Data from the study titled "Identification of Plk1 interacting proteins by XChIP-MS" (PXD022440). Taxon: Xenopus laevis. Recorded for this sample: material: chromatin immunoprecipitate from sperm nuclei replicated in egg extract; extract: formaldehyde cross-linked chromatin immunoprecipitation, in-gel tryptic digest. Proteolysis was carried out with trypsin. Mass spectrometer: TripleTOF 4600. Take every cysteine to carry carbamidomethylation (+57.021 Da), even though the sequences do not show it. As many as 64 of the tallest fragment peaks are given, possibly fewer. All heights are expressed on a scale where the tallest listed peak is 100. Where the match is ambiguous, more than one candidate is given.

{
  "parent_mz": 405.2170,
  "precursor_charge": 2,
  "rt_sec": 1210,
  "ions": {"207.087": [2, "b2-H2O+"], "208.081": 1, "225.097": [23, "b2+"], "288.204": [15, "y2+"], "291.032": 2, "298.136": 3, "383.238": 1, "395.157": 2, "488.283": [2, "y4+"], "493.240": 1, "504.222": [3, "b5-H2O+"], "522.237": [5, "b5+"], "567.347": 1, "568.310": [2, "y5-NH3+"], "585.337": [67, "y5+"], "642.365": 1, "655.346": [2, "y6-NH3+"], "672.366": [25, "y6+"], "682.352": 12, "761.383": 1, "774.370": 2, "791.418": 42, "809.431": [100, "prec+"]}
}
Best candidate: HSPAELR
Estimated probability: 99%
Modifications: none
Precursor mass error: +0.4 ppm
Intensity explained: 78%
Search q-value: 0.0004
Protein match: Carnitine O-palmitoyltransferase 2, mitochondrial (cpt2, Q7ZXE1)
Measured neutral mass: 808.419 Da